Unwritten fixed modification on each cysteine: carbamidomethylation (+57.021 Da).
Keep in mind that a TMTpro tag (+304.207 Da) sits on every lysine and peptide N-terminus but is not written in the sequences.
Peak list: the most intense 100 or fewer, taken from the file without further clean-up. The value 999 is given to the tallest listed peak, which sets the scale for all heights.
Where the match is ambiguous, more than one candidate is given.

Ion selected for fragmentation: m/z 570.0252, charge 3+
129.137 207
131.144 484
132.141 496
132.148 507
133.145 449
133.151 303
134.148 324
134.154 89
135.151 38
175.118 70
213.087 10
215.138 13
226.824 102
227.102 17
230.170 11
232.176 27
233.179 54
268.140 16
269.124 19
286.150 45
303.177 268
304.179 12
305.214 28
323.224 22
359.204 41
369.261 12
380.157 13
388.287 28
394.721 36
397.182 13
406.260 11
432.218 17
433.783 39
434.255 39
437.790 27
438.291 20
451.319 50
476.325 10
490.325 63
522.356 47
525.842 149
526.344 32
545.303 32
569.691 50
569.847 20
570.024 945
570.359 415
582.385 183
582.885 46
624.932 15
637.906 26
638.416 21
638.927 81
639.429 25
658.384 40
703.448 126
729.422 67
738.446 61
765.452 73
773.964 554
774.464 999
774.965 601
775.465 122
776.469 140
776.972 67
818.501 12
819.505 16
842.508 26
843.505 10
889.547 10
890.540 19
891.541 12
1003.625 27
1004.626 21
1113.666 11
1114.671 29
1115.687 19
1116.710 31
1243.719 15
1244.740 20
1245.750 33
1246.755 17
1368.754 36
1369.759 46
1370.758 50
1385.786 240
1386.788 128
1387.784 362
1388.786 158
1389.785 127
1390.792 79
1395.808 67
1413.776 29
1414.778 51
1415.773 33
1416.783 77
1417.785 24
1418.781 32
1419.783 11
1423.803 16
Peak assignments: 175.118 is y1, 303.177 is y2, 432.218 is y3, 545.303 is y4, 658.384 is y5, 729.422 is y6, 842.508 is y7, 637.906 is y8^2+, 434.255 is b1, 433.783 is b2^2+, 490.325 is b3^2+, 525.842 is b4^2+, 582.385 is b5^2+, 638.927 is b6^2+, 703.448 is b7^2+, 286.150 is y2-17, 406.260 is a1, 570.024 is prec^3+, 305.214 is tag ion, 129.137 is reporter ion, 131.144 is reporter ion, 132.141 is reporter ion, 132.148 is reporter ion, 133.145 is reporter ion, 133.151 is reporter ion, 134.148 is reporter ion, 134.154 is reporter ion, 135.151 is reporter ion, 304.179 is y2 isotope, 526.344 is b4^2+ isotope, 570.359 is prec^3+ isotope, 582.885 is b5^2+ isotope, 639.429 is b6^2+ isotope, 843.505 is y7 isotope
Putative peptide: EKLALLEQR (confidence 0.99)
Modified residues: only the fixed ones; Monoisotopic mass: 1707.0540 Da; Mass error: -0.1 ppm; Intensity explained: 52%; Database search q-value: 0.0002; Order not shown by the fragments: none

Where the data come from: Proteins were proteolysed with trypsin. For these measurements the instrument was Orbitrap Fusion Lumos.